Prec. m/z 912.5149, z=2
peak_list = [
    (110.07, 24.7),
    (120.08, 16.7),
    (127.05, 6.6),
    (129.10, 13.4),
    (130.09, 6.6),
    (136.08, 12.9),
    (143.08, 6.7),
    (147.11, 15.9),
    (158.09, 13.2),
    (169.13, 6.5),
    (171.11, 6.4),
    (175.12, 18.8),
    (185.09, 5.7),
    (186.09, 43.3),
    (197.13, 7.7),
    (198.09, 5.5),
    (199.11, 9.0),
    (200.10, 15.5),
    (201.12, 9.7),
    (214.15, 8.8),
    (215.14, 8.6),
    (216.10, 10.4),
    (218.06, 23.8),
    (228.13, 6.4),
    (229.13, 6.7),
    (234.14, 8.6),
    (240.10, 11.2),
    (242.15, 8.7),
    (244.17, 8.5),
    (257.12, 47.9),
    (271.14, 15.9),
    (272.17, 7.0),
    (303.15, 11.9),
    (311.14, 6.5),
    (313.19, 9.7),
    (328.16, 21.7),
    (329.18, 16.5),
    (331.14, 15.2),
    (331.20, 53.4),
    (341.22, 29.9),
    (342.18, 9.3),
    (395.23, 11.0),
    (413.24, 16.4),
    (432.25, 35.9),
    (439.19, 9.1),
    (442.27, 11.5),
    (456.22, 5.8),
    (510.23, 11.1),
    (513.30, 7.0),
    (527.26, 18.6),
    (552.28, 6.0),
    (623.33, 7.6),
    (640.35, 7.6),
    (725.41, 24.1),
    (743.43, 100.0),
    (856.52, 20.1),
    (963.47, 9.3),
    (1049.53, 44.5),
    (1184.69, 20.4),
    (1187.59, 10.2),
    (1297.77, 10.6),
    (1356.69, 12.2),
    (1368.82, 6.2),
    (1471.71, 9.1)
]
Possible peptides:
1) NAAAQAITNIIPTITPSK (prob. 99%)
PTMs: none; Elemental formula: C80H138N22O26; Theoretical neutral mass: 1823.0153 Da; Error: -0.0 ppm; Matched intensity: 68%; Bonds covered: 12 of 17; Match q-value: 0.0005; Neutral mass: 1823.015 Da
Annotated peaks: 743.43 = y7 | 331.20 = y3 | 257.12 = b3 | 186.09 = b2 | 432.25 = y4 | 341.22 = internal-NII | 328.16 = b4 | 1184.69 = y11 | 856.52 = y8 | 527.26 = b6 | 329.18 = internal-ITN | 413.24 = internal-PTIT | 271.14 = internal-AAQ | 147.11 = y1 | 200.10 = internal-AQ | 129.10 = y1-H2O | 158.09 = a2 | 442.27 = internal-ITNI | 240.10 = b3-NH3 | 510.23 = b6-NH3 | 1297.77 = y12 | 216.10 = internal-TN | 313.19 = y3-H2O | 342.18 = internal-AAAQ | 439.19 = b5-NH3 | 199.11 = internal-PT | 234.14 = y2 | 215.14 = internal-IT | 197.13 = internal-IT-H2O | 640.35 = b7 | 143.08 = internal-AA | 229.13 = a3 | 130.09 = y1-NH3 | 311.14 = b4-NH3 | 228.13 = internal-NI | 171.11 = internal-PT-CO | 1368.82 = y13 | 456.22 = b5 | 185.09 = internal-PS | 198.09 = internal-TN-H2O

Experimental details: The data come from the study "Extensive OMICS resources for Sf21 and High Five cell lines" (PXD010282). Species in the dataset: Spodoptera frugiperda and Trichoplusia ni. Recorded for this sample: strain: Sf21; material: cells; extract: tryptic peptides, high pH reversed-phase prefractionated; method: MaxQuant Andromeda peak list, HCD FTMS. Digested with trypsin. Fragments with a clear isotope pattern were recalculated as singly charged ions.